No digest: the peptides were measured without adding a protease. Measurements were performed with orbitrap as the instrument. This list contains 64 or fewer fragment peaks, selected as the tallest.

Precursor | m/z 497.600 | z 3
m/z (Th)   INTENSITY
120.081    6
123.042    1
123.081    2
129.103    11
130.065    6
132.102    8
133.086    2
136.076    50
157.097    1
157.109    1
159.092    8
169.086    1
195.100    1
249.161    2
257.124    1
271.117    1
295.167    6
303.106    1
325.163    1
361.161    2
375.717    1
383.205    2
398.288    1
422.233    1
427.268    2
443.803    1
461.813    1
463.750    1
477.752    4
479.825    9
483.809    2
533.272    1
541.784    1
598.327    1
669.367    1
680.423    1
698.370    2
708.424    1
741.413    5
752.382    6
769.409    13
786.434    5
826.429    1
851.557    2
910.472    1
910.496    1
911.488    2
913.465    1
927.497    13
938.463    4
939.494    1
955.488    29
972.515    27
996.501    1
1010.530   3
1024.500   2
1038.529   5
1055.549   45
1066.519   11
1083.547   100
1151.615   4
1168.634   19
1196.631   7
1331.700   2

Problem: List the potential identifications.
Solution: RPRSNSAWQIYL (confidence 0.99)

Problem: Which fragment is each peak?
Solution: 1083.547 -> b(9) | 136.076 -> Imm-Y | 1055.549 -> a(9) | 955.488 -> b(8) | 1168.634 -> a(10) | 769.409 -> b(7) | 927.497 -> a(8) | 1066.519 -> b(9)-NH3 | 159.092 -> Imm-W | 132.102 -> y(1) | 1196.631 -> b(10) | 295.167 -> y(2) | 752.382 -> b(7)-NH3 | 741.413 -> a(7) | 938.463 -> b(8)-NH3 | 698.370 -> b(6) | 533.272 -> b(9)-H2O 2+

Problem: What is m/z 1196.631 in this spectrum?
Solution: m/z 1196.631 corresponds to b(10), i.e. the first 10 residues (RPRSNSAWQI), charge 1+.